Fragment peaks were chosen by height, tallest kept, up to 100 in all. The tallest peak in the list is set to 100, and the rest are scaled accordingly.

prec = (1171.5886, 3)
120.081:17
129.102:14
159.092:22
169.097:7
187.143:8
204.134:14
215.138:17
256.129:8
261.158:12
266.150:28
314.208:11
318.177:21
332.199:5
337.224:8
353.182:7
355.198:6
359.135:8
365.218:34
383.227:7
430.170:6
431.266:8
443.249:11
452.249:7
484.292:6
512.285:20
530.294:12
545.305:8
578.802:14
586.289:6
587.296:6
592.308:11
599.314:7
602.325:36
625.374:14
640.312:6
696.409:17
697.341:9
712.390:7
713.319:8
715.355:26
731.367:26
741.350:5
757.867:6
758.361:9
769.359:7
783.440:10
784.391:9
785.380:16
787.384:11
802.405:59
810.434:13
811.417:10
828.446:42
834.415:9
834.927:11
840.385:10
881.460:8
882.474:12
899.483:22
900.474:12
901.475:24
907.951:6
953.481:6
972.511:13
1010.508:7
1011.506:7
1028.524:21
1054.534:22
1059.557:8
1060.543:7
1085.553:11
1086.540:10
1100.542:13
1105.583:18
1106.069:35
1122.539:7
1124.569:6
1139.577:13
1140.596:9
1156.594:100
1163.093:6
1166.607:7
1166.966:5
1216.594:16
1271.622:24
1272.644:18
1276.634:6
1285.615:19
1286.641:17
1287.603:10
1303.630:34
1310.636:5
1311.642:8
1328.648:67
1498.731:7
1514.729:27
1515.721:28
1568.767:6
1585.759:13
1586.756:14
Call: TLVESGQIAEGMSPPAVFLAWGDPSAVAEGNLNGK
Conf.: 0.99
Mods: none
Theoretical neutral mass: 3511.7293 Da
Mass error: +4.2 ppm
Protein: Uncharacterized protein (CXT95_07790, A0A2N8ITX9)
Protein's organism: Akkermansia muciniphila
Neutral mass: 3511.744 Da
Matched peaks:
m/z 120.081: F immonium
m/z 129.102: y1-H2O
m/z 159.092: W immonium
m/z 169.097: int PA
m/z 187.143: a2
m/z 204.134: y2
m/z 215.138: b2
m/z 256.129: int PSA
m/z 261.158: int FL
m/z 266.150: int PPA
m/z 314.208: b3
m/z 318.177: y3
m/z 332.199: int FLA
m/z 353.182: int SPPA
m/z 355.198: int PSAV
m/z 359.135: int WGD
m/z 365.218: int PPAV
m/z 430.170: int AWGD
m/z 431.266: y4
m/z 443.249: b4
m/z 512.285: int PPAVF
m/z 545.305: y5
m/z 578.802: y12++
m/z 602.325: y6
m/z 625.374: int PPAVFL
m/z 715.355: b7
m/z 731.367: y7
m/z 757.867: y15++
m/z 784.391: y8-H2O
m/z 785.380: y8-NH3
m/z 802.405: y8
m/z 810.434: b8-H2O
m/z 811.417: b8-NH3
m/z 828.446: b8
m/z 899.483: b9
m/z 901.475: y9
m/z 972.511: y10
m/z 1010.508: b10-H2O
m/z 1011.506: b10-NH3
m/z 1028.524: b10
m/z 1085.553: b11
m/z 1139.577: y12-NH3
m/z 1156.594: y12
m/z 1216.594: b12
m/z 1271.622: y13
m/z 1285.615: b13-H2O
m/z 1303.630: b13
m/z 1310.636: y14-H2O
m/z 1311.642: y14-H2O 13C
m/z 1328.648: y14
m/z 1514.729: y15
m/z 1515.721: y15 13C
m/z 1568.767: b16
m/z 1585.759: y16
m/z 1586.756: y16 13C

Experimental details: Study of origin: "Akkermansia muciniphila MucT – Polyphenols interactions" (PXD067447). The sample under study is from Akkermansia muciniphila ATCC BAA-835. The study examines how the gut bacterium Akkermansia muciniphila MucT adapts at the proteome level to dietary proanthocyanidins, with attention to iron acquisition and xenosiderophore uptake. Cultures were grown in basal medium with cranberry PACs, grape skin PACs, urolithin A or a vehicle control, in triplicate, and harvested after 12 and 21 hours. Sample conditions: strain: MucT (ATCC BAA-835); material: cells; medium: basal medium; treatment: vehicle control; time: 21 h. Digestion of the proteins employed trypsin. MS instrument: Orbitrap Exploris 480 | fragmentation: HCD.